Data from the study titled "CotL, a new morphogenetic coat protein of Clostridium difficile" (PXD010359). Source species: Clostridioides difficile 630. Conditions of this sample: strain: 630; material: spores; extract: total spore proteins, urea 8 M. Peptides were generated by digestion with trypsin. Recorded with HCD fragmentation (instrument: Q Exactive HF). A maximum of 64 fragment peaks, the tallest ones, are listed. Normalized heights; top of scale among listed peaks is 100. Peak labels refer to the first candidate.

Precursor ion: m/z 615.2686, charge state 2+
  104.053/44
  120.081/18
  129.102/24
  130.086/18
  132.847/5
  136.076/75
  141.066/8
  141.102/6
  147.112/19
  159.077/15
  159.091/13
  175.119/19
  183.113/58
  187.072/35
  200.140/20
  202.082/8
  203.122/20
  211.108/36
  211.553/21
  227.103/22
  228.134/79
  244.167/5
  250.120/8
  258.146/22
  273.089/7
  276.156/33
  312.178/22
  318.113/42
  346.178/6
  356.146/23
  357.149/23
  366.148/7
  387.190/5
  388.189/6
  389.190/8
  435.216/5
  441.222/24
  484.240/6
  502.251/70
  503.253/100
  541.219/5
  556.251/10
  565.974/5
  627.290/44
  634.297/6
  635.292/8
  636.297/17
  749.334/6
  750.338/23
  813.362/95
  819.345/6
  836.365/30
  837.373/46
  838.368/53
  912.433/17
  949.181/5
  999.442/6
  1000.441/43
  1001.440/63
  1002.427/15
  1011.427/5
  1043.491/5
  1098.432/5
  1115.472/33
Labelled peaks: 104.05 [Imm-M], 159.08 [a2], 159.09 [Imm-W], 175.12 [y1], 187.07 [b2], 312.18 [y2], 318.11 [b3], 441.22 [y3], 556.25 [y4], 627.29 [y5], 813.36 [y6], 912.43 [y7], 1043.49 [y8]
Best candidate: GEMVWADEHR - 0.90
Chemical formula: C52H76N16O17S | Theoretical neutral mass: 1228.5295 Da | Bond coverage: 8 of 9 | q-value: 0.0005 | Source protein: Rubrerythrin (CD630_15240, Q18C45) | Organism: Clostridioides difficile | Neutral mass: 1228.523 Da